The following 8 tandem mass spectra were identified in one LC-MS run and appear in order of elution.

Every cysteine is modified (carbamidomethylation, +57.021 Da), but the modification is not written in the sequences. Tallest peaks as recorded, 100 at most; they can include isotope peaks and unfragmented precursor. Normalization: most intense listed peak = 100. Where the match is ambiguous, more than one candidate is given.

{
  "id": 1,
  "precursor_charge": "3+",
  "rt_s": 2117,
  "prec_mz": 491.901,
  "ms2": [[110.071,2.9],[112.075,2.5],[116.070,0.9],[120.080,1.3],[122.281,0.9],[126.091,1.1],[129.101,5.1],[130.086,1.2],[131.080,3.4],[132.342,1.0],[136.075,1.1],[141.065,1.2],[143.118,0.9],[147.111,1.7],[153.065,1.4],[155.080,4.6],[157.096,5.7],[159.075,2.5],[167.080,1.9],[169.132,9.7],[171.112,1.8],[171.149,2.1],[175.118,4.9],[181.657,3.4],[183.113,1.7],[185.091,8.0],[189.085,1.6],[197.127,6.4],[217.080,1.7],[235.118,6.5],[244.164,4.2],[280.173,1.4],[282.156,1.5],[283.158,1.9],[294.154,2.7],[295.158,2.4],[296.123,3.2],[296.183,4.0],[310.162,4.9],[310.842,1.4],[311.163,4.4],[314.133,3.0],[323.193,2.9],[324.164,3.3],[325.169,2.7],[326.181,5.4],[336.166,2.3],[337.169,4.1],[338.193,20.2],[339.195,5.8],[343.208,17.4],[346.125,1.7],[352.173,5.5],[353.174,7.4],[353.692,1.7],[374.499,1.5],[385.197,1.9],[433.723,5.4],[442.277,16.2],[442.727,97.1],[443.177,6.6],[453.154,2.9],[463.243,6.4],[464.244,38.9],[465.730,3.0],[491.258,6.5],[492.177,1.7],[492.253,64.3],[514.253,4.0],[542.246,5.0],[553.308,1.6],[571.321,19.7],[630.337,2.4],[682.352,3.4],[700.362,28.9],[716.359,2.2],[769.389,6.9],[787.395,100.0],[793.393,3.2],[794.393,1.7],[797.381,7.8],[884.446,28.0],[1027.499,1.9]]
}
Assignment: GELM(+15.99)PHYQQAQR
Reliability: fairly confident, 90%
Modifications: oxidation on M4
Bond coverage: 5 of 11
Precursor neutral mass: 1472.681 Da
Marked peaks:
175.118 → y1
514.253 → y8^2+
793.393 → y6
465.730 → y7^2+
110.071 → imm. H
159.075 → a2
630.337 → y5
1027.499 → y8
794.393 → y6 isotope
136.075 → imm. Y
Looks chimeric with: VPSEEVPAR, charge 2, m/z 492.26; its peaks: b2 197.127, y3 343.208, y4 442.277, b5 542.246, y5 571.321, y6 700.362, y7 787.395, y8 884.446

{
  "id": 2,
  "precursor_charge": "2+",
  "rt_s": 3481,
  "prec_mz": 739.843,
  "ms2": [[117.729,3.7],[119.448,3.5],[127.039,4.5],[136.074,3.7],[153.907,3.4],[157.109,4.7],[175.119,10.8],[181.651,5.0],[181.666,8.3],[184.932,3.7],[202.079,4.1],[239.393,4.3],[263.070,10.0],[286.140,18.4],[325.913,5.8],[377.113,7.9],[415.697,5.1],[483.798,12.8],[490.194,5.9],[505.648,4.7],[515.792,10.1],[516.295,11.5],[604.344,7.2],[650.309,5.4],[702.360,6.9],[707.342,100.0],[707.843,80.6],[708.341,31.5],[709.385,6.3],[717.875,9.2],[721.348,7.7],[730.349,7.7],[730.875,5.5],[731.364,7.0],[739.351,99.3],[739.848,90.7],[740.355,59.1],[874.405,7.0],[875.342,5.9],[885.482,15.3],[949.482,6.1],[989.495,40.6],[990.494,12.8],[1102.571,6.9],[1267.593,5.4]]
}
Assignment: M(+15.99)DNLPIESAESTR
Reliability: fairly confident, 90%
Modifications: oxidation on M1
Bond coverage: 5 of 12
Precursor neutral mass: 1477.671 Da
Marked peaks:
739.848 → parent^2+
707.843 → parent-CH4SO^2+
740.355 → parent^2+ isotope
989.495 → y9
708.341 → parent-CH4SO^2+ isotope
990.494 → y9 isotope
175.119 → y1
263.070 → b2
377.113 → b3
1102.571 → y10
490.194 → b4
650.309 → y6
157.109 → y1-H2O

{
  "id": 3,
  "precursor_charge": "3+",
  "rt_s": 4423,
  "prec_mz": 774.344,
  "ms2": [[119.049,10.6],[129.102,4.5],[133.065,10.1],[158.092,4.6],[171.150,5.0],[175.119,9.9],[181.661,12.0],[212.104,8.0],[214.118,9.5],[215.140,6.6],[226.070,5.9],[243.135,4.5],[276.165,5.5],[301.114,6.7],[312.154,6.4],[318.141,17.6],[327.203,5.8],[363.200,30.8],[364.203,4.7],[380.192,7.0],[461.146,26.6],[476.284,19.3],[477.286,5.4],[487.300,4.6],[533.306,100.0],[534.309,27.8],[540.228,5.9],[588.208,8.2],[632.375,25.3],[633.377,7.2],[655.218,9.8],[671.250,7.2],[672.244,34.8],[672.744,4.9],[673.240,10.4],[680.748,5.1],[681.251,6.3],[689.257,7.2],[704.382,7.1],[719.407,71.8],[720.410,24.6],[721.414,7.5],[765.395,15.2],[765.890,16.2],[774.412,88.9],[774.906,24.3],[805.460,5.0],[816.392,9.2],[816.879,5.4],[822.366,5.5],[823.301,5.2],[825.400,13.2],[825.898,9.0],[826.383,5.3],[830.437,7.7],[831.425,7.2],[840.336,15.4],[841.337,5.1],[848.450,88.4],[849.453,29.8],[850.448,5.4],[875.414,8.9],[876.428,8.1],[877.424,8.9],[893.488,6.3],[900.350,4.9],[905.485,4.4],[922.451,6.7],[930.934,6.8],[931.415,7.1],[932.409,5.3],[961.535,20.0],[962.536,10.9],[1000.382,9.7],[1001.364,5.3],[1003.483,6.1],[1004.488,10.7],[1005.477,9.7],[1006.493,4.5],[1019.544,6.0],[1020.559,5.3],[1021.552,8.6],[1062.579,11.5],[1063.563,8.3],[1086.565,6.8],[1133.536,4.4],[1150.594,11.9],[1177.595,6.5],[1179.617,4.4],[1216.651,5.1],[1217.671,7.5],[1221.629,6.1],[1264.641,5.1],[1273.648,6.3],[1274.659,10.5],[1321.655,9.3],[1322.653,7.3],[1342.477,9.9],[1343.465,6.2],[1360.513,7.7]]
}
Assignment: ADNCPNPACGSDTLESVGLSTR
Reliability: confident, 99%
Modifications: only the fixed ones
Bond coverage: 17 of 21
Precursor neutral mass: 2320.010 Da
Marked peaks:
533.306 → y5
848.450 → y8
719.407 → y7
672.244 → b6
363.200 → y3
849.453 → y8 isotope
534.309 → y5 isotope
461.146 → b4
632.375 → y6
720.410 → y7 isotope
961.535 → y9
476.284 → y4
840.336 → b8
825.400 → y16^2+
1062.579 → y10
962.536 → y9 isotope
175.119 → y1
1342.477 → b13-H2O
655.218 → b6-NH3
1000.382 → b9
1321.655 → y13
816.392 → y16-H2O^2+
825.898 → y16^2+ isotope
588.208 → int PACGSD
212.104 → int PN
830.437 → y8-H2O
1360.513 → b13
721.414 → y7 2nd isotope
1322.653 → y13 isotope
633.377 → y6 isotope
831.425 → y8-NH3
380.192 → int PNPA
930.934 → y18^2+
301.114 → b3
215.140 → int TL
1177.595 → y11
540.228 → int PNPAC
276.165 → y2
816.879 → y16-NH3^2+
477.286 → y4 isotope
823.301 → b8-NH3
1264.641 → y12
841.337 → b8 isotope
364.203 → y3 isotope
158.092 → y1-NH3
243.135 → int LE

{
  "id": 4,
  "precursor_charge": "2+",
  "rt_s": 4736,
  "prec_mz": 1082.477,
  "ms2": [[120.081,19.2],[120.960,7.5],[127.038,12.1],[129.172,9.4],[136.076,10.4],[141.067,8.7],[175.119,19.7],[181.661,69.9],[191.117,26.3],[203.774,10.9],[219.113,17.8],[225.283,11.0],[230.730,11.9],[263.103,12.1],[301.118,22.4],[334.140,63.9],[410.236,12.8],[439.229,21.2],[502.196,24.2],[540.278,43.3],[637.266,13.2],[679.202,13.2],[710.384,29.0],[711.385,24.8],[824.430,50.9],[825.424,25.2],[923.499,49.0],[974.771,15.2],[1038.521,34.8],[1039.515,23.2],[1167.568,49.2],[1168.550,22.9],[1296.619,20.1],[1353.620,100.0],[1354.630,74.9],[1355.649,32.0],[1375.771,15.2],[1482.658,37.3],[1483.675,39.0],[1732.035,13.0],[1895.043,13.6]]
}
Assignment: AFDANYEGEEDVNGLTTYR
Reliability: confident, 99%
Modifications: none
Bond coverage: 13 of 18
Precursor neutral mass: 2162.939 Da
Marked peaks:
1353.620 → y12
1354.630 → y12 isotope
334.140 → b3
824.430 → y7
1167.568 → y10
923.499 → y8
540.278 → y4
1482.658 → y13
1038.521 → y9
710.384 → y6
191.117 → a2
711.385 → y6 isotope
502.196 → b5-NH3
439.229 → y3
1296.619 → y11
175.119 → y1
120.081 → imm. F
219.113 → b2
263.103 → int FD
136.076 → imm. Y

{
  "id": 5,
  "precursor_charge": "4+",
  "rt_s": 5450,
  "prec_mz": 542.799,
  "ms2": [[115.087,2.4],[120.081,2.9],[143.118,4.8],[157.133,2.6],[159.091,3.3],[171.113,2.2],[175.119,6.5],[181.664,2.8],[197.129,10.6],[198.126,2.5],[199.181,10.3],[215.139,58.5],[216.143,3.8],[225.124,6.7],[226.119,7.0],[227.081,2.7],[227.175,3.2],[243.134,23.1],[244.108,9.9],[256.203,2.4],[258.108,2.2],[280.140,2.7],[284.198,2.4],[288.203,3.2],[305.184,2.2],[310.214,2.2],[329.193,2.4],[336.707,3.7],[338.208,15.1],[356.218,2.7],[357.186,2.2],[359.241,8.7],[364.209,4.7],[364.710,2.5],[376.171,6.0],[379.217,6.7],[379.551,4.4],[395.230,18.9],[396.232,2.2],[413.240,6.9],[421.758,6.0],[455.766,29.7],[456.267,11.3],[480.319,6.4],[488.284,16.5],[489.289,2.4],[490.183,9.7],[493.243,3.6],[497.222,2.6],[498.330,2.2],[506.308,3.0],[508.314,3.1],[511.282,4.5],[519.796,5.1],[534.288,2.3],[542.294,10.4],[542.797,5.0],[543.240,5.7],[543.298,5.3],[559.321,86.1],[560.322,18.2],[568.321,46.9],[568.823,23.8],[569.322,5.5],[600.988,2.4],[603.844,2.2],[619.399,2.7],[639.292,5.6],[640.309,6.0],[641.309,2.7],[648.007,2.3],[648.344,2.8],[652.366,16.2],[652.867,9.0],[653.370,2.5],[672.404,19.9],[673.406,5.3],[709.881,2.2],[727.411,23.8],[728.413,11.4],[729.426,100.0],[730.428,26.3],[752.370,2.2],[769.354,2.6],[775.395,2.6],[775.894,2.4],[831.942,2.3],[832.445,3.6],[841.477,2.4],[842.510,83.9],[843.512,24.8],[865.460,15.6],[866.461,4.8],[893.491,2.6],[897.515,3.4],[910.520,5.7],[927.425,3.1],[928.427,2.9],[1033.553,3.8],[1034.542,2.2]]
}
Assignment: LIAAHLMDPAPQPSQLRPGR
Reliability: confident, 99%
Modifications: none
Bond coverage: 11 of 19
Precursor neutral mass: 2167.167 Da
Marked peaks:
559.321 → y10-H2O^2+
568.321 → y10^2+
455.766 → y8^2+
568.823 → y10^2+ isotope
652.366 → y12^2+
865.460 → b8
456.267 → y8^2+ isotope
199.181 → a2
652.867 → y12^2+ isotope
379.217 → y10^3+
175.119 → y1
910.520 → y8
569.322 → y10^2+ 2nd isotope
519.796 → y9^2+
542.797 → parent^4+
866.461 → b8 isotope
511.282 → y9-NH3^2+
379.551 → y10^3+ isotope
1033.553 → b10
832.445 → y15^2+ isotope
227.175 → b2
506.308 → b5
648.344 → y18^3+ isotope
280.140 → int AAH
619.399 → b6
893.491 → y8-NH3
775.395 → y14^2+
497.222 → int HLMD
653.370 → y12^2+ 2nd isotope
775.894 → y14^2+ isotope
329.193 → y3
648.007 → y18^3+
831.942 → y15^2+
603.844 → y11^2+
709.881 → y13^2+
Looks chimeric with: EILGIAEAIR, charge 2, m/z 542.82; its peaks: b2 243.134, y2 288.203, b3 356.218, y3 359.241, b4 413.240, y4 488.284, y6 672.404, y7 729.426, y8 842.510

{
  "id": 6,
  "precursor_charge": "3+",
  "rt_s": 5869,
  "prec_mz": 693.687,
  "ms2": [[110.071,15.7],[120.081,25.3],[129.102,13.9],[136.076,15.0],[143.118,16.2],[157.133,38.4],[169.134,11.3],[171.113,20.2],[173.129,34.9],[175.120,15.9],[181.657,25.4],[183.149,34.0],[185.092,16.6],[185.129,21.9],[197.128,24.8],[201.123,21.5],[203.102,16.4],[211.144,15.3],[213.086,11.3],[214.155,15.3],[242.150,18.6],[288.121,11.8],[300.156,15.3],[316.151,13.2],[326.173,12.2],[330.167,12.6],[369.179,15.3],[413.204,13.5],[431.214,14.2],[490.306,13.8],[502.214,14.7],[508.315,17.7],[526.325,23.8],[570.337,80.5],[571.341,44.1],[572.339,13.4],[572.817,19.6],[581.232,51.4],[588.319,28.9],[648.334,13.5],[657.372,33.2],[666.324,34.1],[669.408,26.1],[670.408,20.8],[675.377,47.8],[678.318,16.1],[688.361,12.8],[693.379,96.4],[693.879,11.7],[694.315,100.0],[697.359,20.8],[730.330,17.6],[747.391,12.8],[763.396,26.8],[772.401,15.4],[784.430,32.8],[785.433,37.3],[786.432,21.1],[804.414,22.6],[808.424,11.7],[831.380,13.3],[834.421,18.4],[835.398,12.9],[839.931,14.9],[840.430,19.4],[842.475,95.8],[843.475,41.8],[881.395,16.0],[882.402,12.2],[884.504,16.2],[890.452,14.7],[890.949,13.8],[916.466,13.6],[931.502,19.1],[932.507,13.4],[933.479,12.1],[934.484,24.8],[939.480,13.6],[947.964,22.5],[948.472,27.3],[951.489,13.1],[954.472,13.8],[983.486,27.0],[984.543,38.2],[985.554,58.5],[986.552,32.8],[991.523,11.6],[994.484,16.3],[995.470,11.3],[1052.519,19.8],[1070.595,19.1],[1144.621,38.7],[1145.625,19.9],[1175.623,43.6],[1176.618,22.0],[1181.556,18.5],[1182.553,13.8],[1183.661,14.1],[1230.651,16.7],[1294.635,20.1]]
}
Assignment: LADTADVVLEAFRPGTM(+15.99)EK
Reliability: confident, 98%
Modifications: oxidation on M17
Bond coverage: 11 of 18
Precursor neutral mass: 2078.039 Da
Marked peaks:
157.133 → a2
948.472 → y17^2+ isotope
983.486 → y18^2+
120.081 → imm. F
804.414 → y14^2+
947.964 → y17^2+
185.129 → b2
697.359 → y12^2+
1294.635 → y11
1052.519 → y9
840.430 → y15^2+ isotope
1181.556 → y10
834.421 → y7
1230.651 → y11-CH4SO
678.318 → y6
300.156 → b3
839.931 → y15^2+
890.452 → y16^2+
129.102 → y1-H2O
1182.553 → y10 isotope
890.949 → y16^2+ isotope
951.489 → y18-CH4SO^2+
688.361 → y12-H2O^2+
Looks chimeric with: VAAAGFDTM(+15.99)LVTVDVPVAGAR, charge 3, m/z 692.70; its peaks: b2 171.113, y1 175.120, b3 242.150, y6 570.337, y7 669.408, y8 784.430, y10 984.543

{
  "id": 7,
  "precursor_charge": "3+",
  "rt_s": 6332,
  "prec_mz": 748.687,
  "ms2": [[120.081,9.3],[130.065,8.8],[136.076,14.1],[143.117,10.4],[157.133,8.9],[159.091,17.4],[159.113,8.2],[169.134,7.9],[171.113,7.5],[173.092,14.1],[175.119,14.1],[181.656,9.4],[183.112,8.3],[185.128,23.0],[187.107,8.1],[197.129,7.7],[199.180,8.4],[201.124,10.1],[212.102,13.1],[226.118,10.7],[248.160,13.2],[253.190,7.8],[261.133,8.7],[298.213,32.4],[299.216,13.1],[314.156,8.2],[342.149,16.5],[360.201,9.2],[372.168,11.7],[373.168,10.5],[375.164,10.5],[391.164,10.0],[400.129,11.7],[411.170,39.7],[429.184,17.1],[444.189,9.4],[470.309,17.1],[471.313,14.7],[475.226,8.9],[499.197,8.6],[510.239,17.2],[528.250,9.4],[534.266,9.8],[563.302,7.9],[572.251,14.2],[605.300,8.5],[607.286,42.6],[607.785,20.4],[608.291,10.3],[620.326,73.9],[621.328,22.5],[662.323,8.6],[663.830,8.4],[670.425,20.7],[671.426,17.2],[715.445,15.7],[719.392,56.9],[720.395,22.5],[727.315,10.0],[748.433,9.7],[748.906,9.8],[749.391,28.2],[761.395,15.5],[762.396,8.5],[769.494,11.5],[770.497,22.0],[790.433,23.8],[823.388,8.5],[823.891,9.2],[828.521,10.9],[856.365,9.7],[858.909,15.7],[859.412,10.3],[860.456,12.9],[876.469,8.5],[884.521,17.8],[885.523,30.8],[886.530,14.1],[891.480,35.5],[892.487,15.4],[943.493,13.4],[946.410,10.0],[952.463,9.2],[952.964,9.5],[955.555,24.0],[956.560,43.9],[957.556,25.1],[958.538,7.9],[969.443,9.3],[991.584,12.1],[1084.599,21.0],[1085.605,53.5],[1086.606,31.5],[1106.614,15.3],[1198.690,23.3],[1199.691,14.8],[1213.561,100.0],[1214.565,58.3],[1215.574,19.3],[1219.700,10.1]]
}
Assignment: (-17.03)-QMVSVATAM(+15.99)IPFLEHDDANR
Reliability: confident, 99%
Modifications: cyclisation to pyroglutamate on the N-terminus and oxidation on M9
Bond coverage: 12 of 19
Precursor neutral mass: 2243.039 Da
Marked peaks:
1213.561 → y10
1214.565 → y10 isotope
607.286 → y10^2+
411.170 → b4-H2O
607.785 → y10^2+ isotope
1215.574 → y10 2nd isotope
510.239 → b5-H2O
429.184 → b4
342.149 → b3
858.909 → y15^2+
572.251 → y5-H2O
175.119 → y1
608.291 → y10^2+ 2nd isotope
859.412 → y15^2+ isotope
391.164 → int ATAM(+15.99)
727.315 → y6
856.365 → y7
528.250 → b5
969.443 → y8
120.081 → imm. F
823.891 → y14^2+ isotope
360.201 → y3
475.226 → y4
823.388 → y14^2+
663.830 → y11^2+
314.156 → a3
Looks chimeric with: LALLEADVSLPVVR, charge 2, m/z 747.95; its peaks: b2 185.128, b3 298.213, y4 470.309, y6 670.425, y7 769.494, y8 884.521, y9 955.555, y10 1084.599

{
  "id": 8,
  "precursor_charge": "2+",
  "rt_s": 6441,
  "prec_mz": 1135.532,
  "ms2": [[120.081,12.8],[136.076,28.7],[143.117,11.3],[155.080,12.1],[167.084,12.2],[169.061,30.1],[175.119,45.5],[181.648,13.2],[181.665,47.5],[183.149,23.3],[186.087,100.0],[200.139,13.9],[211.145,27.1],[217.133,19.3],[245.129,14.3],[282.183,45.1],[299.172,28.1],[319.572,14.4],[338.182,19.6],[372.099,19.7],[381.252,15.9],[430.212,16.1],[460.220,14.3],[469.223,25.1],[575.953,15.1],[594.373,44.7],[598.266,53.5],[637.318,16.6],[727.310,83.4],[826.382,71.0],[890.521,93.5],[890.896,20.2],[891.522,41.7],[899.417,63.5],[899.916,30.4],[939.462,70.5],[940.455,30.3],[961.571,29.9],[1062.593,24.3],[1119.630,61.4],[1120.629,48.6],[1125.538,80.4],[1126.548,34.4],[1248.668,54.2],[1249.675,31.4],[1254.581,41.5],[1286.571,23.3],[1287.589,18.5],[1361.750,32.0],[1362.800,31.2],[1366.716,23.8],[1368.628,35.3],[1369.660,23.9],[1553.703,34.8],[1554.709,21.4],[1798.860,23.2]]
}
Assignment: ANISSPFGQNEWLVEEMYR
Reliability: confident, 99%
Modifications: none
Bond coverage: 14 of 18
Precursor neutral mass: 2269.049 Da
Marked peaks:
186.087 → b2
727.310 → y5
1125.538 → y8
826.382 → y6
939.462 → y7
899.417 → y14^2+
598.266 → y4
175.119 → y1
1254.581 → y9
1368.628 → y10
1553.703 → y12
1126.548 → y8 isotope
899.916 → y14^2+ isotope
169.061 → b2-NH3
136.076 → imm. Y
299.172 → b3
469.223 → y3
1554.709 → y12 isotope
890.896 → y14-NH3^2+
338.182 → y2
217.133 → int PF-CO
245.129 → int PF
120.081 → imm. F
Looks chimeric with: GPVTGEQGTGTTAEVYLPLAVLEGTAPAQPPKPR, charge 3, m/z 1134.94; its peaks: b2 155.080, y5 594.373, y8 890.521, y11 1119.630, y12 1248.668, y13 1361.750

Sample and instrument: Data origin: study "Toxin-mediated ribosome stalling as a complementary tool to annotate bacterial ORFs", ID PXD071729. Organism: Mycobacterium tuberculosis H37Rv. The digesting enzyme was trypsin. The spectra were recorded on Orbitrap Eclipse.